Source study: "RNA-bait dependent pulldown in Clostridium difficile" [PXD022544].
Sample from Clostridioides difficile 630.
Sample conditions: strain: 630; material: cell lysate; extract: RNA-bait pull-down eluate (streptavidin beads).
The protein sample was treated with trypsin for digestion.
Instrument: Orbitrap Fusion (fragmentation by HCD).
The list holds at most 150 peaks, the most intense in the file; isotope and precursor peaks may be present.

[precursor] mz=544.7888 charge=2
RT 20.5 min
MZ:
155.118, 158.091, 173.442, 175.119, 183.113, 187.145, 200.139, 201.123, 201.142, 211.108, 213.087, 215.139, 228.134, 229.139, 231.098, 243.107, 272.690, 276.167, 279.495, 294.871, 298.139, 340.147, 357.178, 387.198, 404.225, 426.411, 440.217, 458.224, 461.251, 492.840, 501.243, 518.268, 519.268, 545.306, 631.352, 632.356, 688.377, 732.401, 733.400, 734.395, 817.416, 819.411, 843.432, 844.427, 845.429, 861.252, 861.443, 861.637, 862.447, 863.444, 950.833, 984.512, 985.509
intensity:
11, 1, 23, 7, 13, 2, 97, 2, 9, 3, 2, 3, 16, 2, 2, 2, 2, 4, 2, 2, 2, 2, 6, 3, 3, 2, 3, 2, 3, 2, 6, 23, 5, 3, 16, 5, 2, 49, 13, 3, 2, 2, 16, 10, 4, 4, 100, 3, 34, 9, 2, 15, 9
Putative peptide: NIETINQTR - very high
Theoretical neutral mass: 1087.5622 Da | Error: +0.8 ppm | Share of listed intensity explained: 78% | Backbone bonds with an ion: 7 of 8 | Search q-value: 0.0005 | Protein: Transcriptional regulator, RpiR family (CD630_30440, Q184N2) | Observed mass: 1087.563 Da | Residues the ladder does not order: N1-I2
Fragment ions:
861.443	y7
200.139	a2
732.401	y6
862.447	y7 iso1
518.268	y4
631.352	y5
843.432	y7-H2O
228.134	b2
733.400	y6 iso1
863.444	y7 iso2
201.142	a2 iso1
175.119	y1
501.243	y4-NH3
357.178	b3
632.356	y5 iso1
519.268	y4 iso1
276.167	y2
404.225	y3
211.108	b2-NH3
215.139	int TI
440.217	b4-H2O
387.198	y3-NH3
213.087	int ET-H2O
229.139	b2 iso1
231.098	int ET
458.224	b4
340.147	b3-NH3
187.145	int TI-CO
243.107	int NQ
158.091	y1-NH3